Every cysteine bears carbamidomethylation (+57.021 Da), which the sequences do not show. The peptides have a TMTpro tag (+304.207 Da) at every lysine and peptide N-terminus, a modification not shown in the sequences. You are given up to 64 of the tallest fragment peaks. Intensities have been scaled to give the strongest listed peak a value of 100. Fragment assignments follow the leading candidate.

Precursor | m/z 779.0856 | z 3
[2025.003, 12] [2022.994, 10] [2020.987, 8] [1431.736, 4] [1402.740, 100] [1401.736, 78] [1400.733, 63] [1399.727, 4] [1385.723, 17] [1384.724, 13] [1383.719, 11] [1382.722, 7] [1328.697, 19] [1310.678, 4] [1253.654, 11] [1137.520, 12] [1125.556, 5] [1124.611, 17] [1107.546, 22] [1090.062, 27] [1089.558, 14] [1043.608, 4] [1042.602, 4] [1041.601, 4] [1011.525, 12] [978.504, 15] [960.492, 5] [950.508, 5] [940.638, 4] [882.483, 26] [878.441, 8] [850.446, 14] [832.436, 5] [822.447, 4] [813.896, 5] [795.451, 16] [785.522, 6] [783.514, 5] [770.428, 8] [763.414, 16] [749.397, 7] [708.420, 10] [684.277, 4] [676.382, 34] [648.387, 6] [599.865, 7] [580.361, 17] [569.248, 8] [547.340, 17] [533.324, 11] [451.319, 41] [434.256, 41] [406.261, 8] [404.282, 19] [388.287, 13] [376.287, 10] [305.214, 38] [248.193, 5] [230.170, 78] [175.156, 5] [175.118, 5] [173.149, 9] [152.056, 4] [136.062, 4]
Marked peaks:
y1 451.319
y3 940.638
y5^2 599.865
b1 404.282
b2 533.324
b4 749.397
b5 878.441
b8 1137.520
a1 376.287
whole tag 305.214
Candidate: VESEESGDEEGKK
How sure: probable
Could also be: n/a
Mods: only the fixed ones
Molecular formula: C80[13C]21H166N18[15N]6O37
Share of listed intensity explained: 15%
Bond coverage: 7 of 12
Source protein: Protein phosphatase 1 regulatory subunit 7 (PPP1R7, Q15435)
Location: 22-34
Taxon: Homo sapiens
Order taken from the database: S3-E4, S6-D8, G11-K12
Another precursor seems to contribute: ELESSQEK (2+), giving b2 547.340, y2 580.361, b3 676.382, y3 708.420, b4 763.414, y4 795.451, b5 850.446, y5 882.483, b6 978.504, y6 1011.525, b7 1107.546, y7 1124.611

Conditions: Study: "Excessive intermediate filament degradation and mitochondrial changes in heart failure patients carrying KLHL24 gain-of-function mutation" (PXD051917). Sample source (organism): Homo sapiens. Proteins were proteolysed with trypsin. Which instrument and fragmentation? Orbitrap Exploris 480 and HCD.